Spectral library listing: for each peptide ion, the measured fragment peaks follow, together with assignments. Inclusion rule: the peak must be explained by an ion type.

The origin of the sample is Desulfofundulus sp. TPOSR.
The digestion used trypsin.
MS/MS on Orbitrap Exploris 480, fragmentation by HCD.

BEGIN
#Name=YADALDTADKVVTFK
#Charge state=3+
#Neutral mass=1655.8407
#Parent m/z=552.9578
#ProductMz  norm. int.  annotation
120.081  10  imm. F
129.103  8  y1-H2O
130.087  3  y1-NH3
136.076  100  imm. Y
147.113  9  y1
157.134  4  int AL-CO
159.077  4  int AD-CO
185.129  2  int AL
187.072  10  int AD
207.114  41  a2
235.109  12  b2
258.109  9  int ADA
294.182  7  y2
300.157  4  int DAL
350.136  5  b3
395.231  8  y3
415.183  3  int DALD
494.299  5  y4
504.791  7  y9++
562.307  8  y10++
593.367  4  y5
618.848  12  y11++
654.365  11  y12++
702.875  3  y13-H2O++
711.880  23  y13++
721.466  4  y6
747.399  16  y14++
836.490  7  y7
907.528  9  y8
1008.576  9  y9
1105.599  2  y10-H2O
1123.602  17  y10
1236.699  2  y11
END
Est. probability: 0.99

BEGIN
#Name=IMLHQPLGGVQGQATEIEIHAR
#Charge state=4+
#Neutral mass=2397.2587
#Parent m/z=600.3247
#ProductMz  norm. int.  annotation
101.071  49  imm. Q
175.120  18  y1
186.088  43  int QG
217.138  36  a2
246.158  24  y2
379.213  18  int LHQ
383.216  60  y3
484.765  40  y8++
495.279  20  b4
496.300  51  y4
520.284  33  y9++
575.803  16  y10-NH3++
612.824  31  y11++
623.336  93  b5
625.343  100  y5
667.846  38  y12-H2O++
668.341  56  y12-NH3++
676.854  18  y12++
720.391  19  b6
738.428  69  y6
833.476  23  b7
867.470  62  y7
947.518  84  b9
968.520  78  y8
1039.558  60  y9
1046.588  36  b10
1224.632  22  y11
END
Est. probability: 0.99

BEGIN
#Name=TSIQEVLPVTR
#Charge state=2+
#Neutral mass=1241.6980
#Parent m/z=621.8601
#ProductMz  norm. int.  annotation
101.071  13  imm. Q
161.092  9  a2
173.129  16  int SI-CO
175.120  26  y1
189.088  23  b2
201.124  10  int SI
242.151  21  int IQ
258.110  11  int QE
284.162  25  b3-H2O
472.290  82  y4
585.374  54  y5
684.445  59  y6
813.486  100  y7
924.523  27  y8-NH3
941.546  85  y8
END
Est. probability: 0.99